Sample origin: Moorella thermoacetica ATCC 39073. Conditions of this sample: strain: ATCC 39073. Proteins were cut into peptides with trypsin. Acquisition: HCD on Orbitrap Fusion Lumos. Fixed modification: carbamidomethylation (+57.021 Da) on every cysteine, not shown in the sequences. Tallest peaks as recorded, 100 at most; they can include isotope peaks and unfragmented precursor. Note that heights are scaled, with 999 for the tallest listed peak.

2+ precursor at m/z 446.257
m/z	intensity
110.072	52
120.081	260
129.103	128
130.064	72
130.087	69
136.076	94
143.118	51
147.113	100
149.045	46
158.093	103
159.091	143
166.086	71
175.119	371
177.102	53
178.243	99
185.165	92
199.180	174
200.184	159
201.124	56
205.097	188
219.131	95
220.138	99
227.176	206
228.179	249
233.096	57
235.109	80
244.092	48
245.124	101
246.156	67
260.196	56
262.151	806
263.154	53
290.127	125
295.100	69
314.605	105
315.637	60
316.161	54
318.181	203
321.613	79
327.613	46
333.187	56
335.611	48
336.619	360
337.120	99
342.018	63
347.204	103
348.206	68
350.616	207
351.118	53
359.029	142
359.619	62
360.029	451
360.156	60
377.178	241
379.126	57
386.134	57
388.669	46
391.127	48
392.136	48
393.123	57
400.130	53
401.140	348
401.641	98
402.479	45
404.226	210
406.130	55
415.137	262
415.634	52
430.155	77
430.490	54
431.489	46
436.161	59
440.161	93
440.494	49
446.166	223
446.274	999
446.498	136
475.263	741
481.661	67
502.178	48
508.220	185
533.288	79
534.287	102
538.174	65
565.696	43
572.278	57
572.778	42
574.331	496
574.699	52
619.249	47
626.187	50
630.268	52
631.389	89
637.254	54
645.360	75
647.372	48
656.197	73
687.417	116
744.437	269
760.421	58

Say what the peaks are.
F immonium at 120.08, y1-NH3 at 158.09, y1 at 175.12, a2 at 177.10, b2 at 205.10, y2-NH3 at 245.12, y2 at 262.15, y2 13C at 263.15, y3-NH3 at 316.16, b3 at 318.18, y3 at 333.19, y4 at 404.23, y5 at 475.26, y6 at 574.33, y7 at 687.42, y8 at 744.44

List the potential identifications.
FGLVAAASR
Estimated confidence: 99%

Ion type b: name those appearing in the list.
b2 and b3.

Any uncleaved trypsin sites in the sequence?
None present.

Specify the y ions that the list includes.
y1, y2, y3, y4, y5, y6, y7 and y8.